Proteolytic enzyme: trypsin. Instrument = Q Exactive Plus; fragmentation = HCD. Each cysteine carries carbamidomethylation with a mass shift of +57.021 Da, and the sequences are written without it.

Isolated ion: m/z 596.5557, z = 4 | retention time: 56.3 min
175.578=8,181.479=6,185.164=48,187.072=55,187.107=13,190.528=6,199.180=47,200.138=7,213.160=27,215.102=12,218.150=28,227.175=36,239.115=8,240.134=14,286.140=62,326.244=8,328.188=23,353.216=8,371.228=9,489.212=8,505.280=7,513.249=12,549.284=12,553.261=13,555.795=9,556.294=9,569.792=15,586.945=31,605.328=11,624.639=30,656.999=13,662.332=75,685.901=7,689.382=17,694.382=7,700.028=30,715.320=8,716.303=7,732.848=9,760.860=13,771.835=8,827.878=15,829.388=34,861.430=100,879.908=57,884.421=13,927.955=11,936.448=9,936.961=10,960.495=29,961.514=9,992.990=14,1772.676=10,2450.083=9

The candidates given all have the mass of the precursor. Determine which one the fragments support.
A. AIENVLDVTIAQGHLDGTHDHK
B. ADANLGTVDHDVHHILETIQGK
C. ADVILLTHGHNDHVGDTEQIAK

C; ADVILLTHGHNDHVGDTEQIAK. b and y ions matched: 2 for A, 1 for B and 17 for C.

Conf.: 0.99
Fragment ions:
int(VI-CO): 185.16
b2: 187.07
int(DV-CO): 187.11
int(IL-CO): 199.18
y2-H2O: 200.14
int(VI): 213.16
int(DV): 215.10
y2: 218.15
int(IL): 227.18
int(TH): 239.12
b3: 286.14
int(VIL): 326.24
int(DVI): 328.19
y10 2+: 549.28
y15 3+: 553.26
y16 3+: 586.95
y17 3+: 624.64
y18 3+: 662.33
y6: 689.38
y19 3+: 700.03
y14 2+: 760.86
y15 2+: 829.39
y8: 861.43
y16 2+: 879.91
y17 2+: 936.45
y9: 960.50
y18 2+: 992.99